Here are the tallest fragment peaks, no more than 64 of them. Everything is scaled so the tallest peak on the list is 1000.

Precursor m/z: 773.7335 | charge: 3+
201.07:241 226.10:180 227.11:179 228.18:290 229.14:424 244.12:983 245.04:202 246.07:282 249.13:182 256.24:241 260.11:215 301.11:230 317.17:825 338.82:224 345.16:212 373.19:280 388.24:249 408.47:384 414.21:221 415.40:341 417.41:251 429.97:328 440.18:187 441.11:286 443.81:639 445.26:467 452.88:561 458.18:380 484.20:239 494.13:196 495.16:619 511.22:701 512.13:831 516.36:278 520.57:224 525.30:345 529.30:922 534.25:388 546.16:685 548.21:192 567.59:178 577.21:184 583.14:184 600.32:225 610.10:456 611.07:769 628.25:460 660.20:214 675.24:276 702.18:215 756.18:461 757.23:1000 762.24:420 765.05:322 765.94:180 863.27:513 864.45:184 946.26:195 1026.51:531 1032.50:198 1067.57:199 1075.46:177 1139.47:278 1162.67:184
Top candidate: EVKPEHLAYIIYTSGSTGEPK (confidence 0.99)
Theoretical neutral mass: 2318.1794 Da
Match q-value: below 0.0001
Source protein: Polyketide synthase PksN (pksN, O31782)
Residues: 609-629
Neutral mass: 2318.179 Da
Residues whose order the peaks leave open: E1-V2, K3-E5, H6-L7, G15-T17, P20-K21
Annotated peaks: a2 at 201.07; y2-H2O at 226.10; b2 at 229.14; y2 at 244.12; y3 at 373.19; b7 2+ at 417.41; y4 at 429.97; b8 2+ at 452.88; b9 2+ at 534.25; b5 at 583.14; y6-H2O at 600.32; y7 at 675.24; y8 at 762.24; y9 at 863.27; y9 isotope at 864.45; y10 at 1026.51; b9 at 1067.57; y11 at 1139.47

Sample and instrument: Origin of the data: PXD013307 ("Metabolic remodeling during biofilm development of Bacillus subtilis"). Organism of origin: Bacillus subtilis subsp. subtilis NCIB 3610 = ATCC 6051 = DSM 10. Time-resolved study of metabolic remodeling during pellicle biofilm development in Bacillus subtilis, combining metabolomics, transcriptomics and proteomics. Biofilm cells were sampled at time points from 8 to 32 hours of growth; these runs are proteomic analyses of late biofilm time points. Sample details: strain: NCIB 3610; material: pellicle biofilm cells; time: 28 h. The digesting enzyme was trypsin. Ions fragmented via HCD. Low-resolution MS/MS; allow 0.5 m/z on fragment masses.